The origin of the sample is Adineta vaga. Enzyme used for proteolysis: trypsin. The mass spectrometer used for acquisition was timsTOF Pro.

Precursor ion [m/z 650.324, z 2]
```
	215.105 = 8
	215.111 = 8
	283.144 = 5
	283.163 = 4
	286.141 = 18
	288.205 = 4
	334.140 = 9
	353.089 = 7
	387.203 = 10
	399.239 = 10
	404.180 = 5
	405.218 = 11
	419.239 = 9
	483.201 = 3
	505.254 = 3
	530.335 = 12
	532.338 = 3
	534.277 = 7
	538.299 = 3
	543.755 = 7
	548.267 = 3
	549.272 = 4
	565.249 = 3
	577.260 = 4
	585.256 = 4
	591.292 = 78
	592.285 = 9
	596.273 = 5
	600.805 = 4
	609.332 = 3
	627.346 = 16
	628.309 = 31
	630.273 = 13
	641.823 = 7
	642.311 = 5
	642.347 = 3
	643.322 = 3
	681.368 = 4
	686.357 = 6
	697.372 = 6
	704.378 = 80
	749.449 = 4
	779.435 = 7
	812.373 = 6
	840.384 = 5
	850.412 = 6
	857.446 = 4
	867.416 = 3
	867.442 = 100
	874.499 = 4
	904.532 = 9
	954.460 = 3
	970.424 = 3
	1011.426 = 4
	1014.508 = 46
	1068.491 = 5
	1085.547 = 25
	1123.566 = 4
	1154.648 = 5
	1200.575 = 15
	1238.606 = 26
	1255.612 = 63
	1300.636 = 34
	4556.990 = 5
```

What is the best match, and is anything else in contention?
  VDAFYIGDMLR: secure

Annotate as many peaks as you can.
867.442 [y7], 704.378 [y6], 591.292 [y5], 1014.508 [y8], 1085.547 [y9], 286.141 [b3], 1200.575 [y10], 419.239 [y3], 334.140 [int DAF], 592.285 [y10-NH3++], 215.105 [b2], 534.277 [y4], 850.412 [y7-NH3], 686.357 [y6-H2O], 596.273 [b5], 288.205 [y2]